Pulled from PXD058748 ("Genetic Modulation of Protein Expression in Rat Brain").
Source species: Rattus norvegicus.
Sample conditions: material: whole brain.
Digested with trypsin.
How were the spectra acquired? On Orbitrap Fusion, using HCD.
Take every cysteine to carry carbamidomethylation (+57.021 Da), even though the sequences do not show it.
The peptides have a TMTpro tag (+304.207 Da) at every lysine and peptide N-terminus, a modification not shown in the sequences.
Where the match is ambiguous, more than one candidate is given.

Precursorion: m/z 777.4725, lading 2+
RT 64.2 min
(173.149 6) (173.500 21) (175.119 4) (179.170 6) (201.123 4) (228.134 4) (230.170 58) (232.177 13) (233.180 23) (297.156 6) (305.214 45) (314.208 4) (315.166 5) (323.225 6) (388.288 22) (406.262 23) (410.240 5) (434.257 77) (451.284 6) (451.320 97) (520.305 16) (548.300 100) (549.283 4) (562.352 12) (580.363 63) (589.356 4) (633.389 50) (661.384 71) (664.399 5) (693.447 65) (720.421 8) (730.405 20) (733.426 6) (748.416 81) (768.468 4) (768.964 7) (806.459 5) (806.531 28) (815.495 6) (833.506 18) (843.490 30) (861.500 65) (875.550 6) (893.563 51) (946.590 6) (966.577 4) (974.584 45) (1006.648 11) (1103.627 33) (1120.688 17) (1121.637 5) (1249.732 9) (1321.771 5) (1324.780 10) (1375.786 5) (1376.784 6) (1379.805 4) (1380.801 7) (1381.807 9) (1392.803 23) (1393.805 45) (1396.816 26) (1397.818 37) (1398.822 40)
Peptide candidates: {"ENISLLEK": 0.99}
Error: -1.1 ppm
Share of listed intensity explained: 71%
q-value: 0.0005
Organism: Rattus norvegicus
Precursor neutral mass: 1552.930 Da
Order not fixed by the main ion series: none
Identified fragments: {"201.12": "int IS", "228.13": "int NI", "297.16": "int NIS-H2O", "305.21": "whole tag", "314.21": "int ISL", "315.17": "int NIS", "406.26": "a1", "434.26": "b1", "451.32": "y1", "520.31": "a2", "548.30": "b2", "562.35": "y2-H2O", "580.36": "y2", "633.39": "a3", "661.38": "b3", "693.45": "y3", "720.42": "a4", "730.41": "b4-H2O", "748.42": "b4", "768.47": "p-H2O^2", "768.96": "p-NH3^2", "806.53": "y4", "833.51": "a5", "843.49": "b5-H2O", "861.50": "b5", "875.55": "y5-H2O", "893.56": "y5", "946.59": "a6", "974.58": "b6", "1006.65": "y6", "1103.63": "b7", "1120.69": "y7"}